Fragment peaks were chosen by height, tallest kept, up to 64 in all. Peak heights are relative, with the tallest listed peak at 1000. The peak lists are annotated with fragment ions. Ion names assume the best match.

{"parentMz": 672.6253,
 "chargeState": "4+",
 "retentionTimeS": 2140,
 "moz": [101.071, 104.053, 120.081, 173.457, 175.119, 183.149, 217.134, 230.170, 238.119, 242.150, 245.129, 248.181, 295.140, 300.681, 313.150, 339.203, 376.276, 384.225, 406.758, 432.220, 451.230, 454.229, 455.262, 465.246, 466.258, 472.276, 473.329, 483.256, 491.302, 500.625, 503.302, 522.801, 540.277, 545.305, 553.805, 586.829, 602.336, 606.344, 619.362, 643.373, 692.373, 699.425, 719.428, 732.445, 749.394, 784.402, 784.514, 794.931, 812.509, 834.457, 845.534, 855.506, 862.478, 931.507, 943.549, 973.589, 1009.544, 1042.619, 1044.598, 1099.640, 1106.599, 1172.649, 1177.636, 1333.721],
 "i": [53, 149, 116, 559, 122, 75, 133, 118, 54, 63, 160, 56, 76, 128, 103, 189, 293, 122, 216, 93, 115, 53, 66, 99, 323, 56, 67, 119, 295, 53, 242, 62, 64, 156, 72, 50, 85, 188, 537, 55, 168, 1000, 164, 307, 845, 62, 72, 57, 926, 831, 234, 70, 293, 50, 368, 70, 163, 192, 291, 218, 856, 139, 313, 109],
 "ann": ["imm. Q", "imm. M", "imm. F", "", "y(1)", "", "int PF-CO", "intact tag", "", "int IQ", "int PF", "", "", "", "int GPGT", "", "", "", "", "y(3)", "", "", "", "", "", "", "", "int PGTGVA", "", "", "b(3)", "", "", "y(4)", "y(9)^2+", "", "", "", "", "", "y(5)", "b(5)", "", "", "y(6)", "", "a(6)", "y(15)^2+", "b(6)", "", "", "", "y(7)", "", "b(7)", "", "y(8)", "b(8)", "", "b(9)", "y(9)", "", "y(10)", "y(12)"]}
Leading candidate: [TMT6plex]-ATTPVIMVGPGTGVAPFIGFIQER
Confidence: 99%
Other candidates: nothing close
Mods: a TMT 6/10/11-plex tag on the N-terminus
Monoisotopic mass: 2686.4719 Da
Intensity explained: 54%
Bonds covered: 16 of 23
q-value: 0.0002
Residues whose order the peaks leave open: A1-T3, P4-V5, P10-T12, G13-V14, Q22-E23

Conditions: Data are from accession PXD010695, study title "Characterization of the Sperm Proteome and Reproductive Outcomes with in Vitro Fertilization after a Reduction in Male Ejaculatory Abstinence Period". This one is from Homo sapiens. Sample conditions: material: sperm from semen; clinical group: normal. Cleavage enzyme: trypsin. How were the spectra acquired? On Orbitrap Fusion, using HCD.